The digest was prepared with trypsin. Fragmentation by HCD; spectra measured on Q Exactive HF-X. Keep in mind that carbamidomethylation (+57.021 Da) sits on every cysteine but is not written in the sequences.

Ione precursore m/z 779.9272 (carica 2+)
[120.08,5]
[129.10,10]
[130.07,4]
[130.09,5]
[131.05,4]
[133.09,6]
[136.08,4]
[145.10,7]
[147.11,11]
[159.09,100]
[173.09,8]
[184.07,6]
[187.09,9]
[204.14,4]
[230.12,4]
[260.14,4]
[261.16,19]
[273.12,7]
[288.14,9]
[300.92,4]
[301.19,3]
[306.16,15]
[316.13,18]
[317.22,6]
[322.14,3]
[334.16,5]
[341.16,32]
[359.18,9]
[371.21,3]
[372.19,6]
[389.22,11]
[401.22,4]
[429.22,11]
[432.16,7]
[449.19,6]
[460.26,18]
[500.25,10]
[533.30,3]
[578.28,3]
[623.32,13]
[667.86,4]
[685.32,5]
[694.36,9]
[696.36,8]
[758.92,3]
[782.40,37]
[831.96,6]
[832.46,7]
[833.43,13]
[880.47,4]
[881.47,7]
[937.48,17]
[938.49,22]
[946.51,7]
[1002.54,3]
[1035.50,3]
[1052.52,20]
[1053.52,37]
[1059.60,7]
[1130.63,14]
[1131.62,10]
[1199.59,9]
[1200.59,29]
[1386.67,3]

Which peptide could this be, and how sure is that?
- [+43.0058]-SANIALIHYTDGIK [strong]

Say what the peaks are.
129.10 = y1-H2O | 130.09 = y1-NH3 | 131.05 = b1 | 136.08 = imm. Y | 147.11 = y1 | 184.07 = b2-H2O | 288.14 = a3 | 316.13 = b3 | 317.22 = y3 | 401.22 = a4 | 429.22 = b4 | 500.25 = b5 | 533.30 = y5 | 696.36 = y6 | 833.43 = y7 | 946.51 = y8 | 1059.60 = y9 | 1130.63 = y10

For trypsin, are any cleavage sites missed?
Count: 0.